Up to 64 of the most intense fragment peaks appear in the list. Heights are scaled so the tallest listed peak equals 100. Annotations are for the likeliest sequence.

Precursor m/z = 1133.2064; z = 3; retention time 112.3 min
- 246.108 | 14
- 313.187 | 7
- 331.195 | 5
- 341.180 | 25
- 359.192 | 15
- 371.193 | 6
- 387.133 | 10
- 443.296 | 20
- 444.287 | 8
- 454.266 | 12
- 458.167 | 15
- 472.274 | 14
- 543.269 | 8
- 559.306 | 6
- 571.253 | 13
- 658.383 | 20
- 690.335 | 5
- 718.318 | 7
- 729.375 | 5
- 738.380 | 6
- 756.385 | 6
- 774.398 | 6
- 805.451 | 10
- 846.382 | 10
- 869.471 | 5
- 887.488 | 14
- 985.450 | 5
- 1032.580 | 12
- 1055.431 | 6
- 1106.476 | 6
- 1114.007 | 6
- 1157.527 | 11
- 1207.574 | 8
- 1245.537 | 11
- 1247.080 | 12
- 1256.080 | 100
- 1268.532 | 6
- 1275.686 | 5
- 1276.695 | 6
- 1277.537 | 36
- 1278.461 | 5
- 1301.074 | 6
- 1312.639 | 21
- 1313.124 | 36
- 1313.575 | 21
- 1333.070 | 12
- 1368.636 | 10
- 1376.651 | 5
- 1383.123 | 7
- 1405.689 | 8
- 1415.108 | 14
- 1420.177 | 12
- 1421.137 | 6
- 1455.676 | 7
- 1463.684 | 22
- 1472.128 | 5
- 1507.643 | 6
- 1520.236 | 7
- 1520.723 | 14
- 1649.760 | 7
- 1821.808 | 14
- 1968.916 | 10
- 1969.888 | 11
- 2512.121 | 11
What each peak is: y4 = 443.296, y7 +GSA = 658.383, y8 +F = 805.451, y10 +NL = 1032.580, y13 +EED = 1405.689, y14 +D = 1520.723, y15 +E = 1649.760, y17 +GD = 1821.808, y24++ = 1256.080, y25++ +L = 1312.639, y26++ +Q = 1376.651, y27++ +S = 1420.177, y28++ +S = 1463.684, y29++ +L = 1520.236, b3 +SAS = 246.108, b4 +L = 359.192, b5 +L = 472.274, b6 +S = 559.306, b8 +SQ = 774.398, b9 +L = 887.488, y24-H2O++ = 1247.080, b4-H2O = 341.180, b5-H2O = 454.266, b8-H2O = 756.385, b9-H2O = 869.471, a4 = 331.195
Proposed sequence: SASLLSSQLPTSGSLFGDEDEEDNLFGSAPAKK 0.99
Elemental formula: C146H229N37O56
Precursor error: -6.9 ppm
Share of listed intensity explained: 52%
Bond coverage: 15 of 32
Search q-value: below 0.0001
Protein: WASH complex subunit 2 (Washc2, Q91Y25)
Species: Cricetulus griseus
Order not shown by the fragments: S1-S3, P10-F16, G17-D18, E21-D23, N24-L25, G27-A29, P30-K33

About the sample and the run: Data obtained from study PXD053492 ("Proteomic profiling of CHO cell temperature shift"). Species: Cricetulus griseus. Sample details: strain: CHO-K1 (monoclonal antibody producing); material: cells; medium: SFM-II; treatment: 37 °C (no shift). The peptides result from digestion with trypsin. Acquisition: HCD on Orbitrap Eclipse.